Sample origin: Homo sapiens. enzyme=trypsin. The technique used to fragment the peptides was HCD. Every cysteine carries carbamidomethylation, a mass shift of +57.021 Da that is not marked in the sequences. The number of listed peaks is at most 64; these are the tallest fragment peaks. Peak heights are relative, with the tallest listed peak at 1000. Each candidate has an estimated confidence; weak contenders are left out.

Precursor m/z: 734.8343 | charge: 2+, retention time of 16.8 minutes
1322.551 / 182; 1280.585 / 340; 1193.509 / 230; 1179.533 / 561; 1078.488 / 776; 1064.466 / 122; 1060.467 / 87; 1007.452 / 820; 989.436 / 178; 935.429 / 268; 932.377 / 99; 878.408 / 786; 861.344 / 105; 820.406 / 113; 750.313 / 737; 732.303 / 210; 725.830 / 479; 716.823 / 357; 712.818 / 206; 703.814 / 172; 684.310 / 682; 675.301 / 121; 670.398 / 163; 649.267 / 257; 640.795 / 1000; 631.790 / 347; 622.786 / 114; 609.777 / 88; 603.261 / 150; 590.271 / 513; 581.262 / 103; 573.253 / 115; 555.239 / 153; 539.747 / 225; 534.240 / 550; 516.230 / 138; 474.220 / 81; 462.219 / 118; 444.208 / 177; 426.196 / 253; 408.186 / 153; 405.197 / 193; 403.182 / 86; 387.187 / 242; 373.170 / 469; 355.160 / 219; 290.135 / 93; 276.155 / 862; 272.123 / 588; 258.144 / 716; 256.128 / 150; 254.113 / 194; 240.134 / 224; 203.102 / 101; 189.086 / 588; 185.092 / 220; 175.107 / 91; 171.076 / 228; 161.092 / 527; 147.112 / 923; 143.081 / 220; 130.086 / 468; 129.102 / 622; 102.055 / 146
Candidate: TSTTAEKTDEEEK (prob. 99%)
Monoisotopic mass: 1467.6577 Da
Intensity explained: 85%
Bonds covered: 12 of 12
Species: Homo sapiens
Order taken from the database: none
Fragment annotation: immonium E = 102.06, y1-18 = 129.10, y1-17 = 130.09, y1 = 147.11, a2 = 161.09, b2-18 = 171.08, TT-28 internal = 175.11, TT-18 internal = 185.09, b2 = 189.09, TT internal = 203.10, y2-18 = 258.14, b3-18 = 272.12, y2 = 276.16, b3 = 290.14, b4-18 = 373.17, y3-18 = 387.19, TTAE internal = 403.18, y3 = 405.20, b5-18 = 444.21, b5 = 462.22, EKTD internal = 474.22, y4-18 = 516.23, y4 = 534.24, y9^2 = 539.75, b6-18 = 573.25, y10-18^2 = 581.26, y10^2 = 590.27, y11-18^2 = 631.79, y11^2 = 640.80, y5 = 649.27, y12-18^2 = 675.30, y12^2 = 684.31, prec-18^2 = 725.83, y6-18 = 732.30, y6 = 750.31, b8 = 820.41, y7 = 878.41, b9 = 935.43, y8-18 = 989.44, y8 = 1007.45, y9-18 = 1060.47, b10 = 1064.47, y9 = 1078.49, y10 = 1179.53, b11 = 1193.51, y11 = 1280.59, b12 = 1322.55